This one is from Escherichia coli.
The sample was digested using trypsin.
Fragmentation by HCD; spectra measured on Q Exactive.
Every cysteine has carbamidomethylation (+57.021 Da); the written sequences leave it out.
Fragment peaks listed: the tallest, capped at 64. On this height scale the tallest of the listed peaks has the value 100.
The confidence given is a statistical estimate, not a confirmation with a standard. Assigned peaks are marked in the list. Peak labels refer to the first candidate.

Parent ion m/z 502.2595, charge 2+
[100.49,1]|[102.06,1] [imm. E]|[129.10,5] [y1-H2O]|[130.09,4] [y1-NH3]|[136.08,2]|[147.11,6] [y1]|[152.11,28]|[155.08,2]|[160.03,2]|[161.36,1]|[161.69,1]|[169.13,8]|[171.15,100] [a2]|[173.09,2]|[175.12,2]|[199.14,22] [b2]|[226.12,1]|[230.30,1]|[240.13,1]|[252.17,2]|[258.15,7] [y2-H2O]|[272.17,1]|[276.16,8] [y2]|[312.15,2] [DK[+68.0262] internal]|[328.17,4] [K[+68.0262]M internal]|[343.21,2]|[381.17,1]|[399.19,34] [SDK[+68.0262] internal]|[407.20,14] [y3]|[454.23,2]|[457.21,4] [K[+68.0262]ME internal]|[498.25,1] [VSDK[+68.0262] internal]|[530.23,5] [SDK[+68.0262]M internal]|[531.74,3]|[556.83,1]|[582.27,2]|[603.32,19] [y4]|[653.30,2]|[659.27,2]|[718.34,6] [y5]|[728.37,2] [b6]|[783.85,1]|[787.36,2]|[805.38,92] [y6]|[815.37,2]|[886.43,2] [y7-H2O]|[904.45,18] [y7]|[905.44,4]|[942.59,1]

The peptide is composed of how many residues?
Number of residues: 8.

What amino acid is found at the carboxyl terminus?
Lysine, i.e. K.

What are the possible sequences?
VVSDK[+68.0262]MEK
Confidence: confident